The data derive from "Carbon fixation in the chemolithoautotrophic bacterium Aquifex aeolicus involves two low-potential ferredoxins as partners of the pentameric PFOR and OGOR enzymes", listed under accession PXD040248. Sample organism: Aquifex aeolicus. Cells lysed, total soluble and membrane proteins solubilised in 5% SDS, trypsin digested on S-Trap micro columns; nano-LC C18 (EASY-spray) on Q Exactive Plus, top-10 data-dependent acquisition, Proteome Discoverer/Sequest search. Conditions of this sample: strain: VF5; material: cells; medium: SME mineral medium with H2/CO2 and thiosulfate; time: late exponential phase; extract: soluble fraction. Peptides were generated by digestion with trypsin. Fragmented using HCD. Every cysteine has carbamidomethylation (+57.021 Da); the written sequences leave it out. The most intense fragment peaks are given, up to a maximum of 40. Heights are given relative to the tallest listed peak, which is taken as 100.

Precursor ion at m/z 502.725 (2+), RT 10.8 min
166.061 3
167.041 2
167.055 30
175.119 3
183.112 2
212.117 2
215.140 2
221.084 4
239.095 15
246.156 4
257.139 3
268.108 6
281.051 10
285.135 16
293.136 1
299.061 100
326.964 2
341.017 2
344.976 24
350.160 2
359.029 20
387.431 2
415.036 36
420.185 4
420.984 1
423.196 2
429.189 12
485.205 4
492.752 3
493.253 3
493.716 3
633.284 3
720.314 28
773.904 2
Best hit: FHSEEEAR, 0.99
Modifications: none
Molecular formula: C42H61N13O16
Calculated monoisotopic mass: 1003.4359 Da
Bonds covered: 5 of 7
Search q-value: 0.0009
Protein: Tyrosine--tRNA ligase (tyrS, O67632)
Position in protein: 294-301
Precursor neutral mass: 1003.435 Da
Order not shown by the fragments: none
Fragment annotation: 720.314 is y6, 285.135 is b2, 429.189 is y7^2, 246.156 is y2, 420.185 is y7-H2O^2, 633.284 is y5, 257.139 is a2, 175.119 is y1, 493.716 is parent-H2O^2